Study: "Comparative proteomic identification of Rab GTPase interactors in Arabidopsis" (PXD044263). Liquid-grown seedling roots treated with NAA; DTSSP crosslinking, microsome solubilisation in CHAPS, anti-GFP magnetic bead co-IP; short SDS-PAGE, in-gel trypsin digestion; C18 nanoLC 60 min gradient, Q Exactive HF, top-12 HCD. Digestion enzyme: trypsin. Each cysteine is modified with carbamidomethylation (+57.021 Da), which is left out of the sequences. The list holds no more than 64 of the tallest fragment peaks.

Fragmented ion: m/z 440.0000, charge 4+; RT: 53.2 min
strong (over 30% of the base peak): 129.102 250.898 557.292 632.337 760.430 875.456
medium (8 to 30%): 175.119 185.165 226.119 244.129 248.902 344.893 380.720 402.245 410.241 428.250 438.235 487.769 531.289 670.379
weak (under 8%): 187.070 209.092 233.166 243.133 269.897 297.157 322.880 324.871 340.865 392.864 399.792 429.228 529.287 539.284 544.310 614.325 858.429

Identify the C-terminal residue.
Arginine (R).

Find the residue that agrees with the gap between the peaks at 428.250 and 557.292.
The two peaks differ by 129.042; this matches glutamate (E), residue mass 129.043.

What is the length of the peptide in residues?
Its length is 15 residues.

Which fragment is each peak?
175.119: y1; 187.070: b2; 243.133: IE internal; 244.129: DK internal; 297.157: b3-H2O; 380.720: y6++; 402.245: y3; 410.241: b4-H2O; 428.250: b4; 429.228: y7-H2O++; 438.235: y7++; 487.769: y8++; 531.289: y4; 539.284: b5-H2O; 544.310: y9++; 557.292: b5; 614.325: y5-H2O; 632.337: y5; 670.379: b6; 760.430: y6; 858.429: y7-NH3; 875.456: y7

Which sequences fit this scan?
GEKIELLVDKTENLR - 0.99

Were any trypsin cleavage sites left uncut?
After K3 and K10; 2 in total.

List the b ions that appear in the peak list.
b2, b4, b5 and b6.

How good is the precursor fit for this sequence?
Calc. m/z 440.0005, error -1.2 ppm.

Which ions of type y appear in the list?
y1, y3, y4, y5, y6, y7, y8 and y9.